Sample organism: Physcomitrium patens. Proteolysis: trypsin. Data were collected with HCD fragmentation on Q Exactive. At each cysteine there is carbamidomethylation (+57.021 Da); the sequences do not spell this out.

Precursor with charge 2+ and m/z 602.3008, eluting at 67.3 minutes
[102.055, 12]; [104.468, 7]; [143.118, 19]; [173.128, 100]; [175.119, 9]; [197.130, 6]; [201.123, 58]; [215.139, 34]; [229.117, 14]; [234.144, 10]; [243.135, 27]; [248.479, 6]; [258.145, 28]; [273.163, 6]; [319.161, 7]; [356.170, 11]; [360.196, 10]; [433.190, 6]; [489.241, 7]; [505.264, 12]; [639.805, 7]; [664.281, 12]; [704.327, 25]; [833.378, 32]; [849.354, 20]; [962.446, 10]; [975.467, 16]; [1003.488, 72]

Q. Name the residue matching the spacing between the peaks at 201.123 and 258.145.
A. A residue mass of 57.021, that of glycine (G), matches the observed gap of 57.022.

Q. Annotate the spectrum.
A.
ion	m/z
y1	175.119
y3	360.196
y4	489.241
y6	704.327
y7	833.378
y9	1003.488
b2	201.123
b3	258.145
a2	173.128
internal LE-CO	215.139
internal LE	243.135
E immonium	102.055

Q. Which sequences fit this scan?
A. SIGLENTEANR
Est. probability: 0.99
Alternatives: none found

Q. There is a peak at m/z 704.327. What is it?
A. Ion: y6. m/z: 704.327. Corresponds to the last 6 residues (NTEANR), charge 1+.

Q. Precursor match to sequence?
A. Error in ppm: -1.7 (calculated m/z 602.3018).

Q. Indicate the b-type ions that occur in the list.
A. b2 and b3.